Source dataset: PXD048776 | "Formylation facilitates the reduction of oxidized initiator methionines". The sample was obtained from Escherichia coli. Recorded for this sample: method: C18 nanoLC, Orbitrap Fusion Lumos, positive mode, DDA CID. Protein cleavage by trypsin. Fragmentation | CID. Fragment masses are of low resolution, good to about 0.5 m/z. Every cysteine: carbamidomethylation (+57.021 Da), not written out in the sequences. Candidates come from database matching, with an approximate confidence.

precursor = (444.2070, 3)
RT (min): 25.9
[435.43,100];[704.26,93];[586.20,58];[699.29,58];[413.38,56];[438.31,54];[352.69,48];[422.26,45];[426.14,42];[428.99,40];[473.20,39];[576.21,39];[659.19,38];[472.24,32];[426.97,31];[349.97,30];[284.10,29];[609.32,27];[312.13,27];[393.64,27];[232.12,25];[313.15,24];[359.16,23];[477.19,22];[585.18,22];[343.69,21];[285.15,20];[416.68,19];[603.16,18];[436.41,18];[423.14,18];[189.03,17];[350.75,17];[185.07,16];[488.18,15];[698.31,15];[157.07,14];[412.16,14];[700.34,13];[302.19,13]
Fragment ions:
y1-H2O 157.07
y5 2+ 302.19
b6-H2O 2+ 312.13
y3 359.16
b8 2+ 422.26
precursor-H2O 3+ 438.31
y4 488.18
y5 603.16
y11 2+ 609.32
Plausible peptides:
1) LGM(ox)HDASDEALR (high, 99%)
Mods: oxidation on M3 | Error: +0.6 ppm | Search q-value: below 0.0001 | Species: Escherichia coli